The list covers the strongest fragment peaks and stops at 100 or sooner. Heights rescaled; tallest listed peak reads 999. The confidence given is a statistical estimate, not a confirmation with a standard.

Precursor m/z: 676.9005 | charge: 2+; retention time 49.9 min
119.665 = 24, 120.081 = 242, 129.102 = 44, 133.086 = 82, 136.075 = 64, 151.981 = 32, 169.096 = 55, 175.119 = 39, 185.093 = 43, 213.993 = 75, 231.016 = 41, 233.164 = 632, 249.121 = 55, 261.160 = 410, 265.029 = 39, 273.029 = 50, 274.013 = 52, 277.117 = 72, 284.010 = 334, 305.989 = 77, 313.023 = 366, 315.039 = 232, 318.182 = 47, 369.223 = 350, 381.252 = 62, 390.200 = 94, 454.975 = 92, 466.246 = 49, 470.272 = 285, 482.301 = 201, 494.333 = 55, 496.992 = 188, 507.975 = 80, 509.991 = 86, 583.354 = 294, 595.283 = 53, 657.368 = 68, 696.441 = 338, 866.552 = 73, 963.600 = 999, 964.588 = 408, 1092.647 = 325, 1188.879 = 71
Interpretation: IFEPAVLLTPPR
Match confidence: near certain
Mods: none | Calculated mass: 1351.7864 Da | Mass error: +0.1 ppm | Explained intensity: 64% | Bonds covered: 8 of 11 | Protein match: Spindle and centriole-associated protein 1 (SPICE1, Q8N0Z3) | Precursor neutral mass: 1351.786 Da | Order taken from the database: I1-F2, A5-V6
Matched peaks: 963.600 -> y9, 233.164 -> a2, 261.160 -> b2, 369.223 -> y3, 696.441 -> y6, 1092.647 -> y10, 583.354 -> y5, 470.272 -> y4, 120.081 -> immonium F, 482.301 -> y9^2, 390.200 -> b3, 866.552 -> y8, 277.117 -> int. FE, 657.368 -> b6, 381.252 -> int. PAVL, 249.121 -> int. FE-CO, 494.333 -> int. PAVLL, 169.096 -> int. PA, 175.119 -> y1

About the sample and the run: The biological source of the sample is Homo sapiens. Which fragmentation method? HCD.